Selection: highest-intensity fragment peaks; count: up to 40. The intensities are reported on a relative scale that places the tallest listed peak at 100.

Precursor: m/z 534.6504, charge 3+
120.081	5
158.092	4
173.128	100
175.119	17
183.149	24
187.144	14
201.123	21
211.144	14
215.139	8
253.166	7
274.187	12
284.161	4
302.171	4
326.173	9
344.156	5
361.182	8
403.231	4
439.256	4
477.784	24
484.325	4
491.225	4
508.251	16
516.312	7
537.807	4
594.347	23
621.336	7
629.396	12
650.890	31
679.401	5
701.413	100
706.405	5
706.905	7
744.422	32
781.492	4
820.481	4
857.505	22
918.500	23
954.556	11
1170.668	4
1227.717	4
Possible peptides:
  SLTIIRPTVIFGER	very high
Formula: C73H124N20O20; Mass error: -0.4 ppm; Share of listed intensity explained: 66%; Bond coverage: 10 of 13; Organism: Salmonella enterica; Residues whose order the peaks leave open: S1-L2, T8-V9, G12-E13
Assignments: 173.128: a2, 701.413: y12^2, 650.890: y11^2, 594.347: y10^2, 918.500: y8, 201.123: b2, 175.119: y1, 508.251: y4, 187.144: internal-LT-CO, 215.139: internal-LT, 361.182: y3, 621.336: y5, 120.081: F immonium, 344.156: y3-NH3, 484.325: internal-TIIR, 537.807: y9^2, 302.171: b3, 284.161: b3-H2O, 491.225: y4-NH3, 158.092: y1-NH3, 781.492: b7, 1170.668: y10-NH3

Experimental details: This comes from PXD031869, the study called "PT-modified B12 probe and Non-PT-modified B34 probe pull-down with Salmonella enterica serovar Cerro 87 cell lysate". Sample source (organism): Salmonella enterica subsp. enterica serovar Cerro. The sample: strain: Cerro 87; material: cell lysate pull-down; medium: LB; treatment: PT-modified DNA probe B12 pull-down. Digestion protease: trypsin. The instrument used was Q Exactive.